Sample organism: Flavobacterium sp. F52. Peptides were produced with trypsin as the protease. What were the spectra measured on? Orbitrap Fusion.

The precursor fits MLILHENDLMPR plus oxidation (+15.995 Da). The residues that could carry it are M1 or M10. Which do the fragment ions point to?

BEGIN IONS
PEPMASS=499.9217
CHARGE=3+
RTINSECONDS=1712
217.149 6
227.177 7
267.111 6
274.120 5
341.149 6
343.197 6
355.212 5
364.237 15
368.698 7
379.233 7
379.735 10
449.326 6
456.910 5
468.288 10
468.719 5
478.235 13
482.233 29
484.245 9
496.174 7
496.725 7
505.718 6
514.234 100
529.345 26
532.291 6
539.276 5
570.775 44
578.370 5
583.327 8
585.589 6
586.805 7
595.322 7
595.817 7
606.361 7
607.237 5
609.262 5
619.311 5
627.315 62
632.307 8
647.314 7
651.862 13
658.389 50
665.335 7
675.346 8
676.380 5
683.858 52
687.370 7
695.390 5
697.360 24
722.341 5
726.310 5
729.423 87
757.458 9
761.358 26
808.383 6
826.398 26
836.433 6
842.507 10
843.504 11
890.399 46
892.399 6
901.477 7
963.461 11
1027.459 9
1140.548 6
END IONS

A fit to y8++ at 514.234, y10++ at 627.315 and y11++ at 683.858 is obtained with M10 and not with M1. The peptide is MLILHENDLM(+15.99)PR, with the modification on M10.

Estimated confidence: confident, 99%
Fragment matches: y4 = 532.29, y5 = 647.31, y6 = 761.36, y7 = 890.40, y8 = 1027.46, y8++ = 514.23, y9 = 1140.55, y9++ = 570.78, y10++ = 627.32, y11++ = 683.86, y4-CH4SO = 468.29, y6-CH4SO = 697.36, y7-CH4SO = 826.40, y8-CH4SO = 963.46, y8-CH4SO++ = 482.23, y8-NH3++ = 505.72, y10-CH4SO++ = 595.32, y11-CH4SO++ = 651.86, y11-NH3++ = 675.35, internal HEND = 496.17
Another precursor seems to contribute: SAIAEGLALR, charge 2, m/z 500.79; its peaks: b4 = 343.20, y5 = 529.35, y6 = 658.39, y7 = 729.42, y8 = 842.51